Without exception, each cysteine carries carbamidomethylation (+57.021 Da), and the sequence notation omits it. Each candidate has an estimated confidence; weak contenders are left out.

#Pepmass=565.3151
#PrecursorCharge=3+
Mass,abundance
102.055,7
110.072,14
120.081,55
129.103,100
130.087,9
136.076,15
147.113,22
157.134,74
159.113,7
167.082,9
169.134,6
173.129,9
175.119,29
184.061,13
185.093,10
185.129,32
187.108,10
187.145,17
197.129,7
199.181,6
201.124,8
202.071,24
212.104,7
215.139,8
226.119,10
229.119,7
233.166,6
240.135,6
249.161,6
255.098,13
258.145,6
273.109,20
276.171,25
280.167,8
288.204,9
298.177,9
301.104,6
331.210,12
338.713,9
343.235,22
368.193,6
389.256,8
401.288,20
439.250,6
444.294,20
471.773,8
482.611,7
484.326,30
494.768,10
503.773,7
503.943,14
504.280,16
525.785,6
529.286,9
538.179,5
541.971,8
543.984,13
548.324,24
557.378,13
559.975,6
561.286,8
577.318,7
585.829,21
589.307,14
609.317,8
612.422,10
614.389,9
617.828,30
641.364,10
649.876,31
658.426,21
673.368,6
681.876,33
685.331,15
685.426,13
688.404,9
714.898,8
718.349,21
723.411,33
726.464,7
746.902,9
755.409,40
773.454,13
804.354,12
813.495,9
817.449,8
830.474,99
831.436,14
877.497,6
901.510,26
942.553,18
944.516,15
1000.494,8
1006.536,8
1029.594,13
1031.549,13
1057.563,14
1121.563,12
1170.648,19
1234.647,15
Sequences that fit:
1. ALFKLDESNKM(ox)ILR	high
Molecular formula: C75H128N20O22S; Theoretical neutral mass: 1692.9233 Da; Mass error: +0.1 ppm; Bond coverage: 11 of 13
Ion assignments: [(102.055, "Imm-E"), (120.081, "Imm-F"), (157.134, "a2"), (175.119, "y1"), (185.129, "b2"), (288.204, "y2"), (338.713, "y5^2"), (389.256, "internal-LFK"), (401.288, "y3"), (439.250, "y7^2"), (471.773, "y8-CH4SO^2"), (484.326, "y4-CH4SO"), (494.768, "y8-H2O^2"), (503.773, "y8^2"), (503.943, "y12^3"), (504.280, "internal-FKLD"), (529.286, "y9-CH4SO^2"), (543.984, "precursor-CH4SO^3"), (548.324, "y4"), (561.286, "y9^2"), (585.829, "y10-CH4SO^2"), (609.317, "y10-NH3^2"), (612.422, "y5-CH4SO"), (617.828, "y10^2"), (649.876, "y11-CH4SO^2"), (673.368, "y11-NH3^2"), (681.876, "y11^2"), (688.404, "b6"), (723.411, "y12-CH4SO^2"), (726.464, "y6-CH4SO"), (746.902, "y12-NH3^2"), (755.409, "y12^2"), (813.495, "y7-CH4SO"), (817.449, "b7"), (877.497, "y7"), (1006.536, "y8"), (1057.563, "y9-CH4SO"), (1121.563, "y9"), (1170.648, "y10-CH4SO"), (1234.647, "y10")]

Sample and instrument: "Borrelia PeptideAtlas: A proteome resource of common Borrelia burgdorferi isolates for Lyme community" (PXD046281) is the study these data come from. Sample origin: Borreliella burgdorferi. Experimental condition: run type: fraction series; strain: B31-5A4; extract: total proteome, high pH reversed-phase fractionation; fraction: fraction 2.